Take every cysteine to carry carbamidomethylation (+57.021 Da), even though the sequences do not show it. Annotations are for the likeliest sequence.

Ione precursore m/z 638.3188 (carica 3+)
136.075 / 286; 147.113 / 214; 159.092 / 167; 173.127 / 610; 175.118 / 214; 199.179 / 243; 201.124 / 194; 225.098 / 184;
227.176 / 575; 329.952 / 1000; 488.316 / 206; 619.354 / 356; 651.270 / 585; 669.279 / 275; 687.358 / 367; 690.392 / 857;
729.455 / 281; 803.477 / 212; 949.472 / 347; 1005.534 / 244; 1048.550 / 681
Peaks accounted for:
y(1) +R	175.118
y(4) +VLT	488.316
y(5) +M	619.354
y(6) +A	690.392
y(7) +L	803.477
y(9) +SD	1005.534
b(2) +HS	225.098
b(6)	669.279
b(6)-H2O	651.270
Plausible peptides: {"HSEEVSPAASDLAMVLTR": "90%"}
PTMs: none
Chemical formula: C80H133N23O29S
Calculated monoisotopic mass: 1911.9360 Da
Precursor mass error: -0.8 ppm
Share of listed intensity explained: 39%
Cleavages seen: 8 of 17
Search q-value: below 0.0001
Residues the ladder does not order: H1-S2, E3-S6, P7-A9, S10-D11, V15-T17

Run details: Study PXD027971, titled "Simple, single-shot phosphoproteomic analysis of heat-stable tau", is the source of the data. Organisms in this study: Macaca mulatta and Rattus norvegicus. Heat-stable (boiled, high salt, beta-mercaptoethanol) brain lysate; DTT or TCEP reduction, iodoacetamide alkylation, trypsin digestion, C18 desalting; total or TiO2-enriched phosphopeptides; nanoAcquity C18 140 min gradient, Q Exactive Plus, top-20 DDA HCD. Sample conditions: material: dorsolateral prefrontal cortex; time: 28.6 years of age; age group: aged; extract: heat-stable fraction, total lysate (unenriched). The peptides result from digestion with trypsin.